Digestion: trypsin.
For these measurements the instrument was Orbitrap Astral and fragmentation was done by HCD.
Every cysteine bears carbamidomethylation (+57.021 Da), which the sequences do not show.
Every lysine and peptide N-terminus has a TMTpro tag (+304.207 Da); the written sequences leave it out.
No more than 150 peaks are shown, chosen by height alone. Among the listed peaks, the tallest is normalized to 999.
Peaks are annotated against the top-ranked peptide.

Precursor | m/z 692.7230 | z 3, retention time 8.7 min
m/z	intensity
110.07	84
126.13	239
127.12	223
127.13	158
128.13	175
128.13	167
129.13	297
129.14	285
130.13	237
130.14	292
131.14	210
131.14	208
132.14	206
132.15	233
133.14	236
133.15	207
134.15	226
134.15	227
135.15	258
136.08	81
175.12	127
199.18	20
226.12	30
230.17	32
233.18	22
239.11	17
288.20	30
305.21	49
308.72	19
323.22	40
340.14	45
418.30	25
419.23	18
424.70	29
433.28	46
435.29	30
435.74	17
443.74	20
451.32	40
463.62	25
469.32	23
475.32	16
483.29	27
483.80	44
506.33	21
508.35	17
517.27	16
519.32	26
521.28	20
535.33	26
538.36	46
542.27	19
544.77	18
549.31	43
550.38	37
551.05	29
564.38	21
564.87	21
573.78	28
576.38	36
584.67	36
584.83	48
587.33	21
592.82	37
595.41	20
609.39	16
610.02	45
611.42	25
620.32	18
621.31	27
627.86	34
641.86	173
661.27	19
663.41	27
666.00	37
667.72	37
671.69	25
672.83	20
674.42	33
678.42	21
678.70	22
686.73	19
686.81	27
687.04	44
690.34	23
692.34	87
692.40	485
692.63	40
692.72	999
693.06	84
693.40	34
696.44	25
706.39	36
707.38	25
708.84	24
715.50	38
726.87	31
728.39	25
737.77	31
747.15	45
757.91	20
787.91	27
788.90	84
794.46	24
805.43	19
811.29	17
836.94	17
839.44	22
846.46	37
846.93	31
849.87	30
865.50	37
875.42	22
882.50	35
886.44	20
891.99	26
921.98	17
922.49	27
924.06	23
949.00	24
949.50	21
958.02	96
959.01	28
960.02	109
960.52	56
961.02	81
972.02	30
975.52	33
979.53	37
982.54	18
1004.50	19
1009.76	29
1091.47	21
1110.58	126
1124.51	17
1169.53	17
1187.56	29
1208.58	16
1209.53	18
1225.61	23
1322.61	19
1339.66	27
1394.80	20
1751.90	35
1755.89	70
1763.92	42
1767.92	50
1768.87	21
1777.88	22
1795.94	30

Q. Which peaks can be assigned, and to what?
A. p(3+) at 692.72; reporter at 129.13; reporter at 130.14; reporter at 129.14; reporter at 135.15; reporter at 126.13; reporter at 130.13; reporter at 133.14; reporter at 132.15; reporter at 134.15; reporter at 134.15; reporter at 127.12; reporter at 131.14; reporter at 131.14; reporter at 133.15; reporter at 132.14; reporter at 128.13; b6(2+) at 641.86; reporter at 128.13; reporter at 127.13; y1 at 175.12; y9 at 1110.58; b8(2+) at 788.90; imm(Y) at 136.08; intact tag at 305.21; b5(2+) at 584.83; b3(2+) at 483.80; p-17(3+) at 687.04; b4(2+) at 549.31; y8 at 979.53; y2 at 288.20; y5 at 663.41; y11 at 1339.66; b7(2+) at 707.38; y6 at 794.46; y10 at 1225.61; p-18(3+) at 686.73; y11-17 at 1322.61; y10-17 at 1208.58

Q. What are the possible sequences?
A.
- KNDMANMYVLLR	confident, 99%

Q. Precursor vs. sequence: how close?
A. Theoretical m/z 692.7245; mass error -2.2 ppm.

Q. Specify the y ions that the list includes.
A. y1, y2, y5, y6, y8, y9, y10 and y11.